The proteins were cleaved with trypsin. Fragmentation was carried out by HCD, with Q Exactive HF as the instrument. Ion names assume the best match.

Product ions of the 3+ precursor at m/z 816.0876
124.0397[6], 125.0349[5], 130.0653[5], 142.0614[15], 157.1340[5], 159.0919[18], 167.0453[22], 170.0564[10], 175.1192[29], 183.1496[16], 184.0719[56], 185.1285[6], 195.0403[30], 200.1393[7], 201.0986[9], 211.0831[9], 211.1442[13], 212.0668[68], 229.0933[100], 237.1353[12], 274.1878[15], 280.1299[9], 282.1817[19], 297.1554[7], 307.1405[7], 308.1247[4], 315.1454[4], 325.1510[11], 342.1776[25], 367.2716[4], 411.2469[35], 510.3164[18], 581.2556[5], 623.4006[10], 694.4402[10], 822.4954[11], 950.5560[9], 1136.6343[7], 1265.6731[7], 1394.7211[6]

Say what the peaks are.
y(1)+ 175.12
y(2)+ 274.19
y(3)+ 411.25
y(4)+ 510.32
y(5)+ 623.40
y(6)+ 694.44
y(7)+ 822.50
y(8)+ 950.56
y(9)+ 1136.63
y(10)+ 1265.67
y(11)+ 1394.72
b(2)+ 229.09
b(3)+ 342.18
b(2)-H2O+ 211.08
b(2)-NH3+ 212.07
b(3)-NH3+ 325.15
a(2)+ 201.10
int LA-CO 157.13
int PL-CO 183.15
int LA 185.13
int PL 211.14
int VH 237.14
int PLA 282.18
int WQ 315.15
Imm-W 159.09

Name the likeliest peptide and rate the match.
1) NNISDNPLALEEWQQALVHVR	99%

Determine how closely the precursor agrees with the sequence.
Taking 816.0873 as the calculated m/z, the error equals +0.4 ppm.

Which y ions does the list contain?
y1, y2, y3, y4, y5, y6, y7, y8, y9, y10 and y11.